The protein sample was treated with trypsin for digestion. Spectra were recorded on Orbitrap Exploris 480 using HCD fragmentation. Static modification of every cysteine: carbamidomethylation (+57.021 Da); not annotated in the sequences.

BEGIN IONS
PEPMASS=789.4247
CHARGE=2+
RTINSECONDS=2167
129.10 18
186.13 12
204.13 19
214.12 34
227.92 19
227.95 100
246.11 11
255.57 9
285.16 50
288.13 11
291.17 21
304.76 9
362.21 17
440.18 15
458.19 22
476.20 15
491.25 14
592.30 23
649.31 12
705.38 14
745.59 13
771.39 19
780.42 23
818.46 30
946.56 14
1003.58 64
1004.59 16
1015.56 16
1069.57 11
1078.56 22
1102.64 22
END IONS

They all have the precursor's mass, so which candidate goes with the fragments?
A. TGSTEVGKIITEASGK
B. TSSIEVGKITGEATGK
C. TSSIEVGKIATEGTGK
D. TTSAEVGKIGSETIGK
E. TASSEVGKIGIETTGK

Select A (TGSTEVGKIITEASGK). Matches (b and y ions) = 12 for A, 1 for B, 4 for C, 1 for D and 7 for E.

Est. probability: 0.99
Labelled peaks: y2 (204.13), y3 (291.17), y4 (362.21), y5 (491.25), y6 (592.30), y7 (705.38), y8 (818.46), y9 (946.56), y10 (1003.58), y11 (1102.64), b3 (246.11), b5 (476.20), y1-H2O (129.10), y2-H2O (186.13), b5-H2O (458.19), precursor-H2O++ (780.42)